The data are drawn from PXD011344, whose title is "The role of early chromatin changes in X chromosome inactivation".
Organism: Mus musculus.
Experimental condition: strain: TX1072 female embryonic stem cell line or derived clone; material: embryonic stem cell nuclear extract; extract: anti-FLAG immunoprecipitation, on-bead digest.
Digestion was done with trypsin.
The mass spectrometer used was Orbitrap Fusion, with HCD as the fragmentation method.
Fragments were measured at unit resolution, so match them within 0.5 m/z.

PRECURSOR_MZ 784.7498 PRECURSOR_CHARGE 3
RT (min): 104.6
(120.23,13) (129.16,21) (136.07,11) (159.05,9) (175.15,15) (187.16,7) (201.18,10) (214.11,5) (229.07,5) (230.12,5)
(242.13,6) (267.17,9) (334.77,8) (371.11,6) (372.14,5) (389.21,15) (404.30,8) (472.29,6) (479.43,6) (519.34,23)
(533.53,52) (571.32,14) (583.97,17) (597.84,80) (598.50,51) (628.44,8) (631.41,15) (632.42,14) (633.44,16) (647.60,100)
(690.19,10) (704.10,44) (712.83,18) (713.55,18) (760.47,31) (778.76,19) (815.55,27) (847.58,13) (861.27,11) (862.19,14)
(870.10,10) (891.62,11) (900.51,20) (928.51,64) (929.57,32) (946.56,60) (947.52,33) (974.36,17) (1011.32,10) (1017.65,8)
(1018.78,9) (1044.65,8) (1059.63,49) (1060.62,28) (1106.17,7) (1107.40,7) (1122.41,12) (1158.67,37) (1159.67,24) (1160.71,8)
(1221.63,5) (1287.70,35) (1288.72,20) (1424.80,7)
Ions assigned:
mz,ion
175.15,y1
389.21,y3
631.41,y5
760.47,y6
946.56,y7
1059.63,y8
1158.67,y9
1287.70,y10
1424.80,y11
712.83,y11^2+
891.62,y14^2+
472.29,b4
571.32,b5
334.77,b6^2+
815.55,b7
928.51,b8
533.53,b9^2+
597.84,b10^2+
647.60,b11^2+
704.10,b12^2+
900.51,a8
778.76,precursor-H2O^3+
120.23,Imm-F
159.05,Imm-W
929.57,b8 isotope
947.52,y7 isotope
1060.62,y8 isotope
1159.67,y9 isotope
1288.72,y10 isotope
Peptide candidates: {"ARDEVPFLHEVLWELETLR": "99%"}
Formula: C108H166N28O31
Calculated monoisotopic mass: 2351.2274 Da
Mass error: +0.1 ppm
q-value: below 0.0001
Source protein: Probable helicase senataxin (Setx, A2AKX3)
Order taken from the database: A1-E4, L15-E16, T17-L18